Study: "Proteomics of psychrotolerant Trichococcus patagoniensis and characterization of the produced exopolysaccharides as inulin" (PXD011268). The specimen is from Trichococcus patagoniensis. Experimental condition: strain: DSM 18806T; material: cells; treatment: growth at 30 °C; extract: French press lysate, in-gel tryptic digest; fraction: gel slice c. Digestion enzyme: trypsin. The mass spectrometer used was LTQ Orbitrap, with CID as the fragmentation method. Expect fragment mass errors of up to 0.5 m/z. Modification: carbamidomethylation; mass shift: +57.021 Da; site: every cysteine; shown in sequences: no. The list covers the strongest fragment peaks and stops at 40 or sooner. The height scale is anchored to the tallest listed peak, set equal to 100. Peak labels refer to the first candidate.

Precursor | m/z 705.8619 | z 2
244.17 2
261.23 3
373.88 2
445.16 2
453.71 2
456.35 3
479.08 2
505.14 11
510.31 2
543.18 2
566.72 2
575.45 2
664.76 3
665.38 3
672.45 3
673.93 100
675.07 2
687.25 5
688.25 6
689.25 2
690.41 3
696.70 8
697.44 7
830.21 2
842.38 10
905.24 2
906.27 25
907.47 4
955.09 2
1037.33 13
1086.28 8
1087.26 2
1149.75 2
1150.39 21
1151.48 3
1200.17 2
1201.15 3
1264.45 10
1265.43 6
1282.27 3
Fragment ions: {"456.35": "b4", "505.14": "y4", "543.18": "b5", "690.41": "b6", "696.70": "precursor-H2O++", "906.27": "b8", "1037.33": "b9", "1150.39": "b10", "1151.48": "b10 isotope", "1264.45": "b11", "1265.43": "b11 isotope"}
Peptide call: SRLVSM(+15.99)TDMLNK (prob. 0.99)
Modified residues: oxidation on M6
Formula: C57H103N17O20S2
Calculated mass: 1409.7007 Da
Cleavages seen: 7 of 11
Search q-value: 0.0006
Source protein: Fructose-bisphosphate aldolase (C8U37_11733, A0A2T5IF45)
Observed mass: 1409.709 Da